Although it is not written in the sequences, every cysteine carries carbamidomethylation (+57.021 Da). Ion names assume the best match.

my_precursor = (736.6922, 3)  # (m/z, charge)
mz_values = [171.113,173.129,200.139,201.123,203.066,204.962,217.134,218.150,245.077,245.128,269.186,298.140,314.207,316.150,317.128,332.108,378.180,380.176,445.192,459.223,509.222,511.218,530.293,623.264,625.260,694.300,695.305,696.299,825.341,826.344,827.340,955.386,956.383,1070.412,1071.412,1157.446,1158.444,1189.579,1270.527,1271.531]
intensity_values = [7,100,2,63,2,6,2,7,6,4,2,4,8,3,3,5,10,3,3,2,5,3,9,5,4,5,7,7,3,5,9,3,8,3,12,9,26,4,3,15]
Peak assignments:
b2 171.113
y2-H2O 200.139
y2-NH3 201.123
y2 218.150
PFVD internal 459.223
y6 530.293
y12 1189.579
Plausible peptides:
1) GIEDFNPFVDQNSSKPGSAAK | weak
Looks chimeric with: SILSDEMANMCAK (2+, m/z 735.33): b3 314.207, y3 378.180, y4 509.222, y5 623.264, y6 694.300, y7 825.341

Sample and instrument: Protease used: trypsin. MS/MS acquired on Q Exactive.